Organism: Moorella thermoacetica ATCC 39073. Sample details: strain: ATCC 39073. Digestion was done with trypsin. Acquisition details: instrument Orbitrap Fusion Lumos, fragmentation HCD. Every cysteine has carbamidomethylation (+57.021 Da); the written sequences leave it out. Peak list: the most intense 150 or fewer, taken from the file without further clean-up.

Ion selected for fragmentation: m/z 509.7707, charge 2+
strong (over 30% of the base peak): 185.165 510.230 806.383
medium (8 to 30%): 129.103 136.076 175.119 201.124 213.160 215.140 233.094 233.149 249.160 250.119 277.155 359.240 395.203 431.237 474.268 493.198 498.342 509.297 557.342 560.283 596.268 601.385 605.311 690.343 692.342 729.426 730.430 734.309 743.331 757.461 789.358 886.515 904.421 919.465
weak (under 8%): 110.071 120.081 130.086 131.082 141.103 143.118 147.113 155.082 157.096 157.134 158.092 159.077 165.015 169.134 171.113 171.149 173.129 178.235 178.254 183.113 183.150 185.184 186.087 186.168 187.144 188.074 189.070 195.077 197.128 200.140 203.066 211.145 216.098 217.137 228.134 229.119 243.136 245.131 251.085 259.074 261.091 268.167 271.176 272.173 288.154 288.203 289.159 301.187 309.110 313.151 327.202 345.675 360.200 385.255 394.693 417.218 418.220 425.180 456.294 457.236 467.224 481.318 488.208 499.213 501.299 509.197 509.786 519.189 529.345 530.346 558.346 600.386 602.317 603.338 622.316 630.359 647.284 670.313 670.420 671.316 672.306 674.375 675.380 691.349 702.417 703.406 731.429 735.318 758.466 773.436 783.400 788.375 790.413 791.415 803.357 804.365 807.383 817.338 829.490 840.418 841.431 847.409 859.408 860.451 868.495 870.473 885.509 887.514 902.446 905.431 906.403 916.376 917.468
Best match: VINSMDAIR
Est. probability: 0.99
Elemental formula: C42H75N13O14S
Precursor error: -0.9 ppm
Intensity explained: 27%
Cleavages seen: 8 of 8
Protein's organism: Moorella thermoacetica
Measured neutral mass: 1017.527 Da
Residues whose order the peaks leave open: none
Fragment annotation: y7 806.38, a2 185.17, y1 175.12, y6 692.34, y7-NH3 789.36, b2 213.16, y8 919.47, y3 359.24, y5 605.31, y4 474.27, y7 iso1 807.38, y2 288.20, y7-H2O 788.38, b3 327.20, y1-NH3 158.09, y2-NH3 271.18, y4-NH3 457.24, y8-NH3 902.45, y7-H2O++ 394.69, a2 iso1 186.17